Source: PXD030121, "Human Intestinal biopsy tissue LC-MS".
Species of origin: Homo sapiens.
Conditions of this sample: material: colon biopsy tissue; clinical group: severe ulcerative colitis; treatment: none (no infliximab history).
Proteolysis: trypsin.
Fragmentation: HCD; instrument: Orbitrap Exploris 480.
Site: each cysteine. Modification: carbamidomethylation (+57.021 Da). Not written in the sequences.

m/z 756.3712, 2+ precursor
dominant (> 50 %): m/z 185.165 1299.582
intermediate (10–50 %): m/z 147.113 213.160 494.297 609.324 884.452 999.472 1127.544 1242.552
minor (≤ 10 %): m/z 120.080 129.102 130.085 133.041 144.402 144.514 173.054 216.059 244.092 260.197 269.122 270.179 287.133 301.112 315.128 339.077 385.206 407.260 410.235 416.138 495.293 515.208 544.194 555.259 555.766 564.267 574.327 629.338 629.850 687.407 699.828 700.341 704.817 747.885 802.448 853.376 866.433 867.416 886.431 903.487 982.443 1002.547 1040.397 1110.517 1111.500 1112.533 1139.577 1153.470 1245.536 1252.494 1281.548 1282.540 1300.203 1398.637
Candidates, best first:
  LVGDQDQFDSFLK, 0.99
PTMs: none
Formula: C68H102N16O23
Theoretical neutral mass: 1510.7304 Da
Precursor mass error: -1.7 ppm
Intensity explained: 81%
Cleavages seen: 11 of 12
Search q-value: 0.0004
From protein: Aminopeptidase B (RNPEP, Q9H4A4)
Species: Homo sapiens
Measured neutral mass: 1510.728 Da
Termini: one end was not made by the enzyme
What each peak is: 147.113 (y1); 260.197 (y2); 407.260 (y3); 494.297 (y4); 609.324 (y5); 884.452 (y7); 999.472 (y8); 1127.544 (y9); 564.267 (y9++); 1242.552 (y10); 1299.582 (y11); 1398.637 (y12); 699.828 (y12++); 213.160 (b2); 270.179 (b3); 385.206 (b4); 129.102 (y1-H2O); 130.085 (y1-NH3); 866.433 (y7-H2O); 867.416 (y7-NH3); 982.443 (y8-NH3); 1110.517 (y9-NH3); 555.259 (y9-H2O++); 555.766 (y9-NH3++); 1282.540 (y11-NH3); 185.165 (a2); 173.054 (GD internal); 244.092 (DQ internal); 301.112 (GDQ internal); 416.138 (GDQD internal); 120.080 (immonium F)